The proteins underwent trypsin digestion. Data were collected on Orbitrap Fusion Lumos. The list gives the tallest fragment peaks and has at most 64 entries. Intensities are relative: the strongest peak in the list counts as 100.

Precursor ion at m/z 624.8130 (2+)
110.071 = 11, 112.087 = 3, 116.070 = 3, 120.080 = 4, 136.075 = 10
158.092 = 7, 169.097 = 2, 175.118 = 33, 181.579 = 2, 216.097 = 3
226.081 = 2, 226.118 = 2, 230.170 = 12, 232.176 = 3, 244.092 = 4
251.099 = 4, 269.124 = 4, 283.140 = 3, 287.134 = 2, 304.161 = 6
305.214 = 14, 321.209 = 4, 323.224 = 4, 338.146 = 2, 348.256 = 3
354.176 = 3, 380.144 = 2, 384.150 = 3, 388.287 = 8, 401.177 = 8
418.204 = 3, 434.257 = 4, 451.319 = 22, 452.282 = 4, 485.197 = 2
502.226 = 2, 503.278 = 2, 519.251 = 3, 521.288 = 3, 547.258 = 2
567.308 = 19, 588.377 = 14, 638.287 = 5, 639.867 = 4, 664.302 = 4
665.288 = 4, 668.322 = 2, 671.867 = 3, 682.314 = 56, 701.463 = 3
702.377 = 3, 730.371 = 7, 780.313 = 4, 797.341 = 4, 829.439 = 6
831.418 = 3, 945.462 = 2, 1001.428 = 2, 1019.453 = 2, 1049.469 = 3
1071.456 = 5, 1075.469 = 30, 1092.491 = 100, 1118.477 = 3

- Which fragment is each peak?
  175.12 is y1 +R; 304.16 is y2 +E; 418.20 is y3 +N; 519.25 is y4 +T; 682.31 is y5 +Y; 797.34 is y6 +D; 452.28 is b1 +(tmtpro)-F; 567.31 is b2 +D; 730.37 is b3 +Y; 831.42 is b4 +T; 945.46 is b5 +N; 158.09 is y1-NH3; 287.13 is y2-NH3; 401.18 is y3-NH3; 502.23 is y4-NH3; 664.30 is y5-H2O; 665.29 is y5-NH3; 780.31 is y6-NH3; 702.38 is a3; 380.14 is int(DYT); 112.09 is Imm-R-NH3; 120.08 is Imm-F; 136.08 is Imm-Y; 305.21 is intact tag

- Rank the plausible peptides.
  (tmtpro)-FDYTNER - high